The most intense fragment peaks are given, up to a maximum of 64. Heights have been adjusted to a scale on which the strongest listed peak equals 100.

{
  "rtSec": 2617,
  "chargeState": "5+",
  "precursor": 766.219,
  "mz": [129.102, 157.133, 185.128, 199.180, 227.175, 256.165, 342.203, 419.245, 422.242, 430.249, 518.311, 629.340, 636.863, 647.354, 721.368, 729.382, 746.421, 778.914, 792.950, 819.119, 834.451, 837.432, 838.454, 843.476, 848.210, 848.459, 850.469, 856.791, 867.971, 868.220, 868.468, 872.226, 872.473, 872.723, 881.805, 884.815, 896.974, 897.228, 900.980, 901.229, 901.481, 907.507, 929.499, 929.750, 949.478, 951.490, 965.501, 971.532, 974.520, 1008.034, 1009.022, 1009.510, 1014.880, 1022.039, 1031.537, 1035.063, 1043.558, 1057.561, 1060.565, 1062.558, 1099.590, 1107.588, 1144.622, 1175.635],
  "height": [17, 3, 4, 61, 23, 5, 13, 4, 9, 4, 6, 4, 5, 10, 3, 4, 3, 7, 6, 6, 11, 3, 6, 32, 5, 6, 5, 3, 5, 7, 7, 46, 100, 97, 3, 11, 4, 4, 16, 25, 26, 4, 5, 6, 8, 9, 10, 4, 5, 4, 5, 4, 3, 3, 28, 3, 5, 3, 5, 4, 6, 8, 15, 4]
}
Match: LLDPPLHEFLPQTKEQQLDLAQKIGMPVEVIMR [high]
PTMs: none
Calculated monoisotopic mass: 3826.0525 Da
Bonds covered: 19 of 32
Protein match: Pyruvate, phosphate dikinase (Amuc_1974, B2UNS1)
Protein's organism: Akkermansia muciniphila
Measured neutral mass: 3826.059 Da
Matched peaks:
a2: 199.180
b2: 227.175
b3: 342.203
y3: 419.245
y7++: 422.242
internal KIGM: 430.249
y4: 518.311
y5-H2O: 629.340
b11++: 636.863
y5: 647.354
internal PPLHEF: 721.368
y6: 746.421
y14++: 792.950
y7: 843.476
y15++: 850.469
y23+++: 884.815
y25+++: 971.532
y8: 974.520
b17++: 1008.034
y9: 1031.537
y18++: 1035.063
b9: 1062.558
y19++: 1099.590
y10: 1144.622
b10: 1175.635

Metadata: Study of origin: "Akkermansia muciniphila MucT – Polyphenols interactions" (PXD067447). The sample material stems from Akkermansia muciniphila ATCC BAA-835. Sample details: strain: MucT (ATCC BAA-835); material: cells; medium: basal medium; treatment: vehicle control; time: 21 h. Protease used: trypsin. Mass spectrometer: Orbitrap Exploris 480. Fragmentation method: HCD.